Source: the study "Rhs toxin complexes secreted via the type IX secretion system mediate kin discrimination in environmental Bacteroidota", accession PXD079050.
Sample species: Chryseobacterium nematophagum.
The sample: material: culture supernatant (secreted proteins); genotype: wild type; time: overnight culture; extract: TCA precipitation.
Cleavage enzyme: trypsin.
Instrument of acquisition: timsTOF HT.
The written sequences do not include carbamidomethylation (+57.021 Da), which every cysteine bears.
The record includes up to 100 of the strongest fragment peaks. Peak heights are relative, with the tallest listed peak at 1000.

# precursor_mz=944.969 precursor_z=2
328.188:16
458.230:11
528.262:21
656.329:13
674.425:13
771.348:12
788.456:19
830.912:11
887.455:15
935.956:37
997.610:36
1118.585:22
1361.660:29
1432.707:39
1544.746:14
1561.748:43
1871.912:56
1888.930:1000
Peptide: DLVEAGADNTDNANKTLK
Confidence: 0.99
Runners-up: none close
PTMs: none; Chemical formula: C77H129N23O32; Share of listed intensity explained: 93%; Backbone bonds with an ion: 9 of 17; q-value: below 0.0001; From protein: DUF4270 family protein (D1632_15710, A0A3M7L9W1); Organism: Chryseobacterium nematophagum; Observed mass: 1887.923 Da
Peaks accounted for: 1888.930 precursor | 1561.748 y15 | 1432.707 y14 | 935.956 precursor-H2O^2 | 1361.660 y13 | 1118.585 y10 | 528.262 b5 | 788.456 y7 | 328.188 b3 | 887.455 y17^2 | 1544.746 y15-NH3 | 656.329 b7 | 674.425 y6 | 771.348 b8 | 830.912 y16^2